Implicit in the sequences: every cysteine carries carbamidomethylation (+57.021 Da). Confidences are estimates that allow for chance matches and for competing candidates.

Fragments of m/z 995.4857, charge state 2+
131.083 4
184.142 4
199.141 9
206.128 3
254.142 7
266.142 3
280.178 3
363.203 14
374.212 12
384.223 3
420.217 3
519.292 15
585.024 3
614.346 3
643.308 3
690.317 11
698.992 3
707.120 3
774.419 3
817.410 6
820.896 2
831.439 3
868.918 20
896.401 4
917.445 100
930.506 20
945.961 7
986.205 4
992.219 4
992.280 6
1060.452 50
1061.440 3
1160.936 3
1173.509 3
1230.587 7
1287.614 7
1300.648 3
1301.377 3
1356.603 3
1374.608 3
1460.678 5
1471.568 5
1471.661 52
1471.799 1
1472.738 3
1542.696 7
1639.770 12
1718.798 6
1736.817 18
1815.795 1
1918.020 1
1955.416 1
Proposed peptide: VGPPPAPSGGLPGTDNSDQAR
Confidence in the match: confident
PTMs: none
Chemical formula: C83H132N26O31
Error: +0.8 ppm
Explained intensity: 77%
Backbone bonds with an ion: 13 of 20
Order not fixed by the main ion series: P12-D15, N16-D18, Q19-R21
Assigned peaks:
| m/z | ion |
|---|---|
| 363.203 | int PPPA |
| 374.212 | y3 |
| 519.292 | b6 |
| 690.317 | y6 |
| 817.410 | b10 |
| 868.918 | y18^2+ |
| 917.445 | y19^2+ |
| 930.506 | b11 |
| 945.961 | y20^2+ |
| 1060.452 | y10 |
| 1230.587 | y12 |
| 1287.614 | y13 |
| 1300.648 | b15 |
| 1356.603 | y14-H2O |
| 1374.608 | y14 |
| 1471.661 | y15 |
| 1542.696 | y16 |
| 1639.770 | y17 |
| 1718.798 | y18-H2O |
| 1736.817 | y18 |

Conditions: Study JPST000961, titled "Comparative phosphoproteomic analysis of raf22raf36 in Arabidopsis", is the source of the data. The biological material was derived from Arabidopsis thaliana. Proteins were cut into peptides with trypsin. Note that the instrument was TripleTOF 5600.